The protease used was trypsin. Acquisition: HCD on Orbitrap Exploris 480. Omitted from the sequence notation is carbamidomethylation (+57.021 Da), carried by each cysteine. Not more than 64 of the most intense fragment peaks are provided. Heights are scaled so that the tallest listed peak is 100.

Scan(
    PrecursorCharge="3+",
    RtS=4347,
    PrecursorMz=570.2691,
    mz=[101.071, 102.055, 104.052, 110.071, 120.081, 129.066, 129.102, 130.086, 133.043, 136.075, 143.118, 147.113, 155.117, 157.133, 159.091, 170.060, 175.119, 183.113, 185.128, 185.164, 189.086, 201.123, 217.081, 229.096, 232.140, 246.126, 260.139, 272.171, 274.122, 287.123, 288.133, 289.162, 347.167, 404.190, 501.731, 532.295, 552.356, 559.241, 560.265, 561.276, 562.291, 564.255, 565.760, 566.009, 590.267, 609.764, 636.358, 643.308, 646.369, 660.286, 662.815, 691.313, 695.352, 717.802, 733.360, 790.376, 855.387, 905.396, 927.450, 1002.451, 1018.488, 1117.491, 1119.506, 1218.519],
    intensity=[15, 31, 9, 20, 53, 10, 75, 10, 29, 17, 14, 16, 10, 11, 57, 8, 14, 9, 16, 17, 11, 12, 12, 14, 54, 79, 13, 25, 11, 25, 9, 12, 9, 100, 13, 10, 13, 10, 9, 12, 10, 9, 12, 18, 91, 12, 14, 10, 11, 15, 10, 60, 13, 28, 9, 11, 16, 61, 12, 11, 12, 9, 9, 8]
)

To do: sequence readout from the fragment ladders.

With a charge of 3+, the precursor at m/z 570.2691 amounts to 1707.785 Da as a neutral molecule.

Beginning at water plus a proton (19.018), read the y ions from the C-terminus:
y1 175.119: +156.101 = R
y2 232.140: +57.021 = G
y3 347.167: +115.027 = D
y4 404.190: +57.023 = G
y5 590.267: +186.077 = W
y6 691.313: +101.046 = T
Beyond the last y ion, up to the whole peptide (MH+): 1017.48 = a stretch that the mass alone does not identify

We read the b series from the N-terminus, starting from a proton (1.007):
b ion 643.308: +642.301 = a stretch that the mass alone does not identify
b ion 790.376: +147.068 = F
b ion 905.396: +115.020 = D
b ion 1018.488: +113.092 = L/I

These steps get as far as [642.301]FDLTWGDGR, leaving the gaps open. Mass does not tell L from I, so L stands for either.

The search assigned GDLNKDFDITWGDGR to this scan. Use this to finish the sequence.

642.301 Da is GDLNKD, whose residues add up to 642.297.
Peptide mass: 1707.785 Da (calculated).

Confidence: firm
Fragment ions: y1 at 175.119, y2 at 232.140, y3 at 347.167, y4 at 404.190, y5 at 590.267, y6 at 691.313, b6 at 643.308, b7 at 790.376, b8 at 905.396, b9 at 1018.488, b10²⁺ at 560.265, y5-NH3²⁺ at 287.123, p-H2O³⁺ at 564.255, int(TW-CO) at 260.139, int(TW) at 288.133, imm. F at 120.081, imm. W at 159.091